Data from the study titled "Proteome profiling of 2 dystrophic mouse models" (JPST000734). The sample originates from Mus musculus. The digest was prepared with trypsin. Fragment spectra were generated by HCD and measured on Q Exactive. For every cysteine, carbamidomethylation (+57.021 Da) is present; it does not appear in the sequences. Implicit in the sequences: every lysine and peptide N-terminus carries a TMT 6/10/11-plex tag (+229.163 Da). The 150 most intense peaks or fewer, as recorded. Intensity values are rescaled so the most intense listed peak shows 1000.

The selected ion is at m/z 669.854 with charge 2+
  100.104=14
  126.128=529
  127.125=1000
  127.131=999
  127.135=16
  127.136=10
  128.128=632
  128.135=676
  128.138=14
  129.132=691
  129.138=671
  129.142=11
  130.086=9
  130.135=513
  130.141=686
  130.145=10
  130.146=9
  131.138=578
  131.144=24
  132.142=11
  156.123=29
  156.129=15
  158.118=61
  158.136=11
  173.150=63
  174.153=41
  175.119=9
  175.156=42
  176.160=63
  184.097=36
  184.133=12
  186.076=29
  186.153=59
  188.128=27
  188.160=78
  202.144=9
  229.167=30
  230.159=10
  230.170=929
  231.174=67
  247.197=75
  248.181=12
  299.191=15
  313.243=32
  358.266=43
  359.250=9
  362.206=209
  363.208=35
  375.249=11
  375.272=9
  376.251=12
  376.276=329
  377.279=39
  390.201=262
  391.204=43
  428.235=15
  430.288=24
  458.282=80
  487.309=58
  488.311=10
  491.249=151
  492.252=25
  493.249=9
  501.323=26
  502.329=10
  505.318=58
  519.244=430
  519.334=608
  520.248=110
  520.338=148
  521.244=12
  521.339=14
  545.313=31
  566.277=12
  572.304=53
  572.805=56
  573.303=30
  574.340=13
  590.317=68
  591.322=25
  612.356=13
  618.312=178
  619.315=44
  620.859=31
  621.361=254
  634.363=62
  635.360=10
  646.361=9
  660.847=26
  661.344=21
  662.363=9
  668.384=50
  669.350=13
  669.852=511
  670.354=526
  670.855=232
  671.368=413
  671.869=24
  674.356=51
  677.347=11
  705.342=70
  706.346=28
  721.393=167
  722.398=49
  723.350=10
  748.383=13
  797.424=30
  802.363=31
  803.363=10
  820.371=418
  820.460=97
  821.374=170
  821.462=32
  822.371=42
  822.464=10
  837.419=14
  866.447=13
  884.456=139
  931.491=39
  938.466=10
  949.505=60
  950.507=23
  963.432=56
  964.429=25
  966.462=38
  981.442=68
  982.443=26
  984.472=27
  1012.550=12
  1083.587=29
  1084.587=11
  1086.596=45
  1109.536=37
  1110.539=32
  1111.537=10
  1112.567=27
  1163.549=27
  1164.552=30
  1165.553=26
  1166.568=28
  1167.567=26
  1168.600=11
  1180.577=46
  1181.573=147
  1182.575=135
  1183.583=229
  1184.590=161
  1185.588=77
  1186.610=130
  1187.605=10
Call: CEVSEEK
How sure: moderate
Measured neutral mass: 1337.693 Da
Ion assignments: 126.13 = reporter ion, 127.13 = reporter ion, 127.13 = reporter ion, 127.14 = reporter ion, 127.14 = reporter ion, 128.13 = reporter ion, 128.14 = reporter ion, 128.14 = reporter ion, 129.13 = reporter ion, 129.14 = reporter ion, 129.14 = reporter ion, 130.14 = reporter ion, 130.14 = reporter ion, 130.15 = reporter ion, 130.15 = reporter ion, 131.14 = reporter ion, 131.14 = reporter ion, 132.14 = reporter ion isotope, 230.17 = tag ion, 231.17 = tag ion isotope, 358.27 = y1-H2O, 359.25 = y1-NH3, 362.21 = a1, 363.21 = a1 isotope, 376.28 = y1, 377.28 = y1 isotope, 390.20 = b1, 391.20 = b1 isotope, 487.31 = y2-H2O, 488.31 = y2-H2O isotope, 491.25 = a2, 492.25 = a2 isotope, 505.32 = y2, 519.24 = b2, 520.25 = b2 isotope, 590.32 = a3, 591.32 = a3 isotope, 618.31 = b3, 619.32 = b3 isotope, 634.36 = y3, 660.85 = prec-H2O^2, 661.34 = prec-H2O^2 isotope, 669.85 = prec^2, 670.35 = prec^2 isotope, 670.86 = prec^2 2nd isotope, 677.35 = a4, 705.34 = b4, 706.35 = b4 isotope, 721.39 = y4, 722.40 = y4 isotope, 820.46 = y5, 821.46 = y5 isotope, 822.46 = y5 2nd isotope, 931.49 = y6-H2O, 949.51 = y6, 950.51 = y6 isotope, 963.43 = b6, 964.43 = b6 isotope